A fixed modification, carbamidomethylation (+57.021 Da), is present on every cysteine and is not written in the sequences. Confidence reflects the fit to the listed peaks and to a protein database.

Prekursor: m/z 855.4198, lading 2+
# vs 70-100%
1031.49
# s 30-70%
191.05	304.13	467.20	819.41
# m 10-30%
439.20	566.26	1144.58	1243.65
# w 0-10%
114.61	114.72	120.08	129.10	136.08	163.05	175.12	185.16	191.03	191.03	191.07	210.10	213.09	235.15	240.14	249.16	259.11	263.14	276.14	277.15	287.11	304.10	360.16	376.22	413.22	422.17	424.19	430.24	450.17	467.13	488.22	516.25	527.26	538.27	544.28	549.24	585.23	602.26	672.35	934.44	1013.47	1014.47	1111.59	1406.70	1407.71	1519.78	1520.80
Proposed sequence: (+43.01)-M(+15.99)IYVIPDFQNPTGR
Posterior probability: 90%
Runners-up: n/a
Calculated mass: 1708.8243 Da | Intensity explained: 90% | Bond coverage: 11 of 13 | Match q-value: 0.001
Peak annotations: 120.08 imm(F), 136.08 imm(Y), 163.05 a1, 175.12 y1, 191.05 b1, 213.09 internal PD, 235.15 internal YV-28, 240.14 b2-64, 249.16 internal IY-28, 263.14 internal YV, 276.14 a2, 277.15 internal IY, 304.13 b2, 360.16 internal PDF, 376.22 internal IYV, 413.22 y4-17, 430.24 y4, 439.20 a3, 467.20 b3, 516.25 y9(2+), 527.26 y5-17, 538.27 a4, 544.28 y5, 566.26 b4, 602.26 internal PDFQN, 672.35 y6, 819.41 y7, 934.44 y8, 1013.47 y9-18, 1014.47 y9-17, 1031.49 y9, 1144.58 y10, 1243.65 y11, 1406.70 y12, 1407.71 y12 isotope, 1519.78 y13, 1520.80 y13 isotope

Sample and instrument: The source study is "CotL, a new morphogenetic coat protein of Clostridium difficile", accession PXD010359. Biological source: Clostridioides difficile 630. Sample details: strain: 630; material: spores; extract: total spore proteins, urea 8 M. Proteins were cut into peptides with trypsin. Mass spectrometer: Q Exactive HF. Fragmentation method: HCD.